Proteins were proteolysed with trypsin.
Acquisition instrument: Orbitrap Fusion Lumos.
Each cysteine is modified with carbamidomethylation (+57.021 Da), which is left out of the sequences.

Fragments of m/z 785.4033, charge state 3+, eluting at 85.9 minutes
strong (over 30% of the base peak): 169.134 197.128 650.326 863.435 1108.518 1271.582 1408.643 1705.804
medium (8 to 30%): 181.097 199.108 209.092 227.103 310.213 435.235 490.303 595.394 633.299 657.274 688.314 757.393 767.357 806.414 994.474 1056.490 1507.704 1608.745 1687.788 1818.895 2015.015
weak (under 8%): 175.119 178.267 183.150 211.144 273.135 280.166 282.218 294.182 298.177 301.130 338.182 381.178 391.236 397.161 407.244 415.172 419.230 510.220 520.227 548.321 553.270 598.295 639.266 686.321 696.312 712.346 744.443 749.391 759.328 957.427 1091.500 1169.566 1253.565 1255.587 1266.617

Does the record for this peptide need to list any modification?
No, nothing to report.

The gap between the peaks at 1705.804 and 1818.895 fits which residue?
It works out to 113.091, which fits leucine or isoleucine (L/I) (residue mass 113.084).

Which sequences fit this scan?
#1 EPIPVLPTVHYNMGGVPTNYR | 99%

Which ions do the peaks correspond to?
169.13 is internal PV-CO, 175.12 is y1, 183.15 is internal PI-CO, 197.13 is internal PV, 199.11 is a2, 209.09 is b2-H2O, 211.14 is internal PI, 227.10 is b2, 273.14 is internal HY-CO, 280.17 is internal PTV-H2O, 298.18 is internal PTV, 301.13 is internal HY, 310.21 is internal IPV, 338.18 is y2, 415.17 is internal HYN, 419.23 is b4-H2O, 435.24 is internal PTVH, 553.27 is y4, 598.30 is internal PTVHY, 633.30 is y5-NH3, 650.33 is y5, 696.31 is y12-NH3^2, 749.39 is y6, 806.41 is y7, 863.44 is y8, 994.47 is y9, 1091.50 is y10-NH3, 1108.52 is y10, 1253.57 is y11-H2O, 1271.58 is y11, 1408.64 is y12, 1507.70 is y13, 1608.75 is y14, 1687.79 is y15-H2O, 1705.80 is y15, 1818.90 is y16, 2015.02 is y18

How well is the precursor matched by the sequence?
The calculated m/z equals 785.4036; accordingly, the error equals -0.3 ppm.